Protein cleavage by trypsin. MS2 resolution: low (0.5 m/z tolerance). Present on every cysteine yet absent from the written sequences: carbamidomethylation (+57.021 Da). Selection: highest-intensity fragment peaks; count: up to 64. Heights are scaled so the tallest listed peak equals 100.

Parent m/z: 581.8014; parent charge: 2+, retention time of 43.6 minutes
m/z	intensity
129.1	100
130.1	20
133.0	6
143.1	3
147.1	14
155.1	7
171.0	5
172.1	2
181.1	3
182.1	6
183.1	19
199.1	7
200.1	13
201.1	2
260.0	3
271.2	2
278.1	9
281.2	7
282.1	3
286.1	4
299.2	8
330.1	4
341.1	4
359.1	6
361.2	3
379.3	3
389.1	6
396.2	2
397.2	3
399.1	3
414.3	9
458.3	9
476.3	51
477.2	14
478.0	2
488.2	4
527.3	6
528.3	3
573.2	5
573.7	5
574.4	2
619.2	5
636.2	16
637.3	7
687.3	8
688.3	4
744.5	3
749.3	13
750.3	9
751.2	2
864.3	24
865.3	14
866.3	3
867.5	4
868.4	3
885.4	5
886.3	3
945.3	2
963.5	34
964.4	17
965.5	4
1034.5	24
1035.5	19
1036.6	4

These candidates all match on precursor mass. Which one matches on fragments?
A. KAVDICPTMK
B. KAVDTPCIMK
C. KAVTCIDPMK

Pick A, KAVDICPTMK. Looking at matched b and y ions, we get 15 for A, 10 for B and 8 for C.

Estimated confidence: very high
Fragment assignments: y1-H2O at 129.1, y4 at 476.3, y8 at 963.5, y7 at 864.3, y9 at 1034.5, y9 isotope at 1035.5, b2-NH3 at 183.1, y8 isotope at 964.4, y5 at 636.2, y7 isotope at 865.3, y4 isotope at 477.2, y1 at 147.1, b2 at 200.1, y6 at 749.3, y2 at 278.1, b4 at 414.3, b6 at 687.3, b3 at 299.2, y5 isotope at 637.3, b3-H2O at 281.2, b5 at 527.3, b2-H2O at 182.1, b8 at 885.4, y5-NH3 at 619.2, b8-H2O at 867.5, b6 isotope at 688.3, b4-NH3 at 397.2, y3-H2O at 361.2, y3 at 379.3, b8 isotope at 886.3, b4-H2O at 396.2, y8-H2O at 945.3, a3 at 271.2